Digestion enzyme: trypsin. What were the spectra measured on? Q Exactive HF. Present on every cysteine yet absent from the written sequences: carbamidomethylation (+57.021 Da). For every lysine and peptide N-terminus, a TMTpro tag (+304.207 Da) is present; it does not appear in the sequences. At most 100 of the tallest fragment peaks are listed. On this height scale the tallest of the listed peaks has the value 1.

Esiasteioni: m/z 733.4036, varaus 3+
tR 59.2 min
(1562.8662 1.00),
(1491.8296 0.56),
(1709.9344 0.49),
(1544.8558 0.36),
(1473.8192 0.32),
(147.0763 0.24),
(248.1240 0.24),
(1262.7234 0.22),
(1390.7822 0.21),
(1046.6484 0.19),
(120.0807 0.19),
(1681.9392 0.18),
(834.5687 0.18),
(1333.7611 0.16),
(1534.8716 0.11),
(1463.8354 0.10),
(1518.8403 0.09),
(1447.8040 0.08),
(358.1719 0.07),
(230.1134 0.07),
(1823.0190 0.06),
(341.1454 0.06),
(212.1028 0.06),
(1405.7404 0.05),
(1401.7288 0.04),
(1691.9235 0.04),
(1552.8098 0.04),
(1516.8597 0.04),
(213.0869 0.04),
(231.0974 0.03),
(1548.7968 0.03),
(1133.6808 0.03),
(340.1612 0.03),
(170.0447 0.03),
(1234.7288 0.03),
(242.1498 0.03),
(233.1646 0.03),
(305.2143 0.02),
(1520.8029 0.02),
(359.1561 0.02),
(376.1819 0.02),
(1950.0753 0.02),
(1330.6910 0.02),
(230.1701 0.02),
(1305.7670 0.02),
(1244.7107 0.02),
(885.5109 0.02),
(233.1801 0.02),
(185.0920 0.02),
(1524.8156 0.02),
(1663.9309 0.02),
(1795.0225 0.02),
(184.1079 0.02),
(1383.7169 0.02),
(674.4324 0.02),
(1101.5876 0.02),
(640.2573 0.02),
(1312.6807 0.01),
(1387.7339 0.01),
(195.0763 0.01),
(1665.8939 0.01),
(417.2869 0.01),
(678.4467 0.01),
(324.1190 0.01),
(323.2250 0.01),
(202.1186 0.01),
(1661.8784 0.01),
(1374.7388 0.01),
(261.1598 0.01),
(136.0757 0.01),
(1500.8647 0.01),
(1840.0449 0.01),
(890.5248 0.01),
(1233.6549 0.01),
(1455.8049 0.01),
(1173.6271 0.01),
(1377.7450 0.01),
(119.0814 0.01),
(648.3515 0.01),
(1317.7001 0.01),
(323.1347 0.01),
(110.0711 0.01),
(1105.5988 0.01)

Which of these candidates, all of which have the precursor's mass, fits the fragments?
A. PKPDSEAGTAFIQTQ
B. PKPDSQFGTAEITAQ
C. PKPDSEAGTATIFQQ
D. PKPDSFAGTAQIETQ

Selected: A, PKPDSEAGTAFIQTQ. b and y ions matched: 13 for A, 4 for B, 10 for C and 5 for D.

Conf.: 99%
Assignments: b10+ 1562.8662, b9+ 1491.8296, b11+ 1709.9344, b10-H2O+ 1544.8558, b9-H2O+ 1473.8192, y1+ 147.0763, y2+ 248.1240, b6+ 1262.7234, b8+ 1390.7822, b4+ 1046.6484, immonium F 120.0807, a11+ 1681.9392, b2+ 834.5687, b7+ 1333.7611, a10+ 1534.8716, a9+ 1463.8354, y3-H2O+ 358.1719, y2-H2O+ 230.1134, b12+ 1823.0190, b11-H2O+ 1691.9235, internal PD 213.0869, y2-NH3+ 231.0974, b5+ 1133.6808, a6+ 1234.7288, internal IQ 242.1498, internal FI-CO 233.1646, intact tag 305.2143, y3-NH3+ 359.1561, y3+ 376.1819, a7+ 1305.7670, b6-H2O+ 1244.7107, internal PD-CO 185.0920, a12+ 1795.0225, internal FI 261.1598